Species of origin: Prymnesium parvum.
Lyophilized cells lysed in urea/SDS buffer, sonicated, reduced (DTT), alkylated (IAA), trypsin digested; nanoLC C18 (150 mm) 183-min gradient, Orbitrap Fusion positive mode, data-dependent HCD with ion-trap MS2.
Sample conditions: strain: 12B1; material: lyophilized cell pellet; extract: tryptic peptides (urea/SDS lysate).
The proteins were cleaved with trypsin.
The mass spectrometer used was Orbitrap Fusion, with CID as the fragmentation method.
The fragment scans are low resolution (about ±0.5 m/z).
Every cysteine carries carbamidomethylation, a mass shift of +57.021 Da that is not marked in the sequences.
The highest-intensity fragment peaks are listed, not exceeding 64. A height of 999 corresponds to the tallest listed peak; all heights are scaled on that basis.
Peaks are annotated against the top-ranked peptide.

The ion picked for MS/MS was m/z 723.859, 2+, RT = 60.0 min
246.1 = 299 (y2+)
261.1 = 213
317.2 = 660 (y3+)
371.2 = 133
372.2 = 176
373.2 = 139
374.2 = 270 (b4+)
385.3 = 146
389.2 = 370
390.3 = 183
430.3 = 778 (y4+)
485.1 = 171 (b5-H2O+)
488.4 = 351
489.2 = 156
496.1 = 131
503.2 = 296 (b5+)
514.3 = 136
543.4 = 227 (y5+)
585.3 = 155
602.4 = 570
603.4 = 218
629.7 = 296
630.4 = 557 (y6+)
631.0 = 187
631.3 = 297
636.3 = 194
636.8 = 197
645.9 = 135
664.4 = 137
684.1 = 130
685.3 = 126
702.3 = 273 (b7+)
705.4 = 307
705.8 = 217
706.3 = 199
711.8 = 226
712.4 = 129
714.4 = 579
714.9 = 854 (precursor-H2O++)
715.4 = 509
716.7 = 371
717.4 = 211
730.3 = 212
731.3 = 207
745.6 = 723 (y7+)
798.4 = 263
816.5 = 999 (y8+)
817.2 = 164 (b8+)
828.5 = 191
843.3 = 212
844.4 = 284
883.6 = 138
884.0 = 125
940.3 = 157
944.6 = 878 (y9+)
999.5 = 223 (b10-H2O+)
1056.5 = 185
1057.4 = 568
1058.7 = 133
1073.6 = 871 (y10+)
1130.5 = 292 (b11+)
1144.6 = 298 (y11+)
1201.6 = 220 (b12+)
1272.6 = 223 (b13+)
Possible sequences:
  STNAEQADSILAAR [0.99]
Calculated monoisotopic mass: 1445.7110 Da; Cleavages seen: 11 of 13; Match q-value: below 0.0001; Organism: Prymnesium parvum; Residues whose order the peaks leave open: S1-N3